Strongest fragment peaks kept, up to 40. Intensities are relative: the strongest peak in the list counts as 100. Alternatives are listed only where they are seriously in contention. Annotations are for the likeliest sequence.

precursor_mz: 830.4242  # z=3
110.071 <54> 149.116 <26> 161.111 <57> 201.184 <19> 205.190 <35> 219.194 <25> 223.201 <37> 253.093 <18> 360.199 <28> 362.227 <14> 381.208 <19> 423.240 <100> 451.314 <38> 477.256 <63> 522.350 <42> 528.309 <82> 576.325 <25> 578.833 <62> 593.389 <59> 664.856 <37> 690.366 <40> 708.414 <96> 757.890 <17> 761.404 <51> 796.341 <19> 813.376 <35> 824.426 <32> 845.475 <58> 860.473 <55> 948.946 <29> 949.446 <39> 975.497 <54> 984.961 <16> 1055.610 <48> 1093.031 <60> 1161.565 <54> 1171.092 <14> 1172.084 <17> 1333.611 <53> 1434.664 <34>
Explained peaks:
| m/z | ion |
|---|---|
| 110.071 | imm(H) |
| 253.093 | HD internal |
| 362.227 | b1 |
| 423.240 | y5++ |
| 451.314 | y1 |
| 477.256 | b2 |
| 522.350 | y2 |
| 528.309 | y7++ |
| 576.325 | b3 |
| 578.833 | y8++ |
| 593.389 | y3 |
| 664.856 | y10++ |
| 690.366 | b4 |
| 708.414 | y4 |
| 757.890 | y12++ |
| 761.404 | b5 |
| 824.426 | parent-H2O+++ |
| 845.475 | y5 |
| 860.473 | b6 |
| 948.946 | b16++ |
| 949.446 | b16++ isotope |
| 975.497 | b7 |
| 1055.610 | y7 |
| 1161.565 | b9 |
| 1333.611 | b11 |
| 1434.664 | b12 |
Peptide: [iTRAQ8plex]-GDVNAVDADGDTPLHDAAK[iTRAQ8plex]
How sure: 0.99
Mods: an iTRAQ 8-plex tag on the N-terminus and an iTRAQ 8-plex tag on K19 | Molecular formula: C91[13C]14H169N29[15N]2O38 | Theoretical neutral mass: 2488.2655 Da | Share of listed intensity explained: 75% | Cleavages seen: 15 of 18 | Neutral mass: 2488.251 Da | Stretches of unproven order: A8-D9, G10-D11, P13-L14

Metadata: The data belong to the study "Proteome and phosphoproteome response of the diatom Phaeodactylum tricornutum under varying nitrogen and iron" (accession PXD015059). Sample organism: Phaeodactylum tricornutum. Conditions of this sample: material: cells. The sample was digested using trypsin. Mass spectrometer: LTQ Orbitrap Velos.